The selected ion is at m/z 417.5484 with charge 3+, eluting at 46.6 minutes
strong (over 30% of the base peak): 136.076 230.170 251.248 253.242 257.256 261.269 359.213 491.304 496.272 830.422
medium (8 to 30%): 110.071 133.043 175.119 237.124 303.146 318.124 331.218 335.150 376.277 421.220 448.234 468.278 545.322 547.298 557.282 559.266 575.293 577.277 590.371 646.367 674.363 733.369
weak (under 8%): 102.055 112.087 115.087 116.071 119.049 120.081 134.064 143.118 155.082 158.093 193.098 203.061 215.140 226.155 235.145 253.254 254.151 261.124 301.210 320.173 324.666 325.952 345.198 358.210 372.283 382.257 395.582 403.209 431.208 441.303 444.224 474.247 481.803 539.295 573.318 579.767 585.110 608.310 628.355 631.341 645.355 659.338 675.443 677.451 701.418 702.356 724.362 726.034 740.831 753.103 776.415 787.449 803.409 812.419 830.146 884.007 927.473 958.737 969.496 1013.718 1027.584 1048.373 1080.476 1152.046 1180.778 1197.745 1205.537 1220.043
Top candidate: TYRPGVELC[+57.0215]R
Confidence: confident
Modifications: carbamidomethylation on C9
Monoisotopic mass: 1249.6237 Da
Mass error: -0.3 ppm
Cleavages seen: 7 of 9
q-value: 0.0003
From protein: Tektin (MGAL_10B089700, A0A8B6FPY5)
Organism: Mytilus galloprovincialis
Peak annotations: imm. Y (136.076), y(7) (830.422), y(4) (577.277), y(3) (448.234), y(1) (175.119), y(2) (335.150), b(5) (575.293), a(6) (646.367), y(2)-NH3 (318.124), a(2) (237.124), y(6) (733.369), y(4)-H2O (559.266), b(6) (674.363), imm. C(cam) (133.043), b(3) (421.220), a(5) (547.298), b(5)-H2O (557.282), imm. E (102.055), y(1)-NH3 (158.093), imm. R-NH3 (112.087), b(3)-H2O (403.209), b(7) (803.409), y(3)-NH3 (431.208), internal YRPG (474.247), y(8)-NH3 (969.496), internal PGV (254.151)

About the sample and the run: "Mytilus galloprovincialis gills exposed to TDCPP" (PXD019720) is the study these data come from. The sample material stems from Mytilus galloprovincialis. The sample: run type: fraction series; material: gills; mixed conditions: control, solvent control (acetone) and TDCPP 10 µg/L at 7 and 28 days; extract: high pH reversed-phase peptide fraction; fraction: fraction 2. The protease used was trypsin. Analysis was carried out on LTQ Orbitrap Elite.